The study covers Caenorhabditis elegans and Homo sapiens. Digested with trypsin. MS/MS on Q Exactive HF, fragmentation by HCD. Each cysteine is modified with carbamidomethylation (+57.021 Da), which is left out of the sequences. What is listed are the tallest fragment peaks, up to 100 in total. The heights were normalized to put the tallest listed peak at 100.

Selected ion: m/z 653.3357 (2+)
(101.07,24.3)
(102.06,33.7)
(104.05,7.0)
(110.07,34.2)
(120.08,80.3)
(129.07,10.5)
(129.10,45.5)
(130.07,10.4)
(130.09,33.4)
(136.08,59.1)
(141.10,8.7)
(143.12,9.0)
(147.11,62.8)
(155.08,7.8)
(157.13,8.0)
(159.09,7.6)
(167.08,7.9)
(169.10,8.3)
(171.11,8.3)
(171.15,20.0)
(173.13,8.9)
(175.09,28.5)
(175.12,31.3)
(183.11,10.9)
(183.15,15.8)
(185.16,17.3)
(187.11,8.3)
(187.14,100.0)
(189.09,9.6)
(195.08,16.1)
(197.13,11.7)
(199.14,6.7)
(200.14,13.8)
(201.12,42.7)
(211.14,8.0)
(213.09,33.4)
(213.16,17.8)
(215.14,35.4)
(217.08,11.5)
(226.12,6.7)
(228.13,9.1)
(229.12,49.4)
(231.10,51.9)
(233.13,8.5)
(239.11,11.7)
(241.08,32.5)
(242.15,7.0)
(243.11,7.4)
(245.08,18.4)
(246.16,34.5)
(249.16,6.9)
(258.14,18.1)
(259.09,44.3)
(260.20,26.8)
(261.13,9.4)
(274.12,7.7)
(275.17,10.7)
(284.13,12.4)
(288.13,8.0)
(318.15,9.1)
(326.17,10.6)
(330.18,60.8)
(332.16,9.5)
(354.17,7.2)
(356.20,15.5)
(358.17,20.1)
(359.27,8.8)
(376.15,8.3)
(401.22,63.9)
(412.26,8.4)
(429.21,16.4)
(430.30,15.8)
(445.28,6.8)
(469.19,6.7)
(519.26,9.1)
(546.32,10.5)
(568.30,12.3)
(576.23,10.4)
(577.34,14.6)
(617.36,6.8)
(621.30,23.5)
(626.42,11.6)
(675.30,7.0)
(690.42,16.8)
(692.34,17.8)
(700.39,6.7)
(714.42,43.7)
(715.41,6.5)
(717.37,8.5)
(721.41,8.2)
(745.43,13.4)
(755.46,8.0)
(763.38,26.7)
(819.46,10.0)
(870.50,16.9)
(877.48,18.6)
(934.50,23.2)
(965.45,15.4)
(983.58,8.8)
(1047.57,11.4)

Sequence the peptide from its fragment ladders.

The precursor at m/z 653.3357 with charge 2+ has a neutral mass of 1304.657 Da.

y ions: C-terminus first, starting mass water plus a proton (19.018):
y1 147.11: +128.09 = K
y2 260.20: +113.09 = L/I
y3 359.27: +99.07 = V
y4 430.30: +71.03 = A
y5 577.34: +147.04 = M(+15.99)
y6 690.42: +113.08 = L/I
y7 819.46: +129.04 = E
y8 934.50: +115.04 = D
y9 1047.57: +113.07 = L/I
Interval from the last y ion to the full peptide (MH+): 258.09 = a mass that would fit E + E

From these steps alone: <258.09>LDELM[+15.9949]AVLK. Read L as L or I.

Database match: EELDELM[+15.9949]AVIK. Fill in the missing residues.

258.09: EE, 258.085 by calculation
The peptide's calculated mass is 1304.653 Da.

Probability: 99%
Assigned peaks: y1+ at 147.11 | y2+ at 260.20 | y3+ at 359.27 | y4+ at 430.30 | y5+ at 577.34 | y6+ at 690.42 | y7+ at 819.46 | y8+ at 934.50 | y9+ at 1047.57 | b2+ at 259.09 | y1-H2O+ at 129.10 | y1-NH3+ at 130.09 | y6-CH4SO+ at 626.42 | y7-CH4SO+ at 755.46 | y8-CH4SO+ at 870.50 | y9-CH4SO+ at 983.58 | b2-H2O+ at 241.08 | b3-H2O+ at 354.17 | b4-H2O+ at 469.19 | a1+ at 102.06 | a2+ at 231.10 | internal M[+15.9949]AV at 318.15 | internal LM[+15.9949]A at 332.16 | imm M at 104.05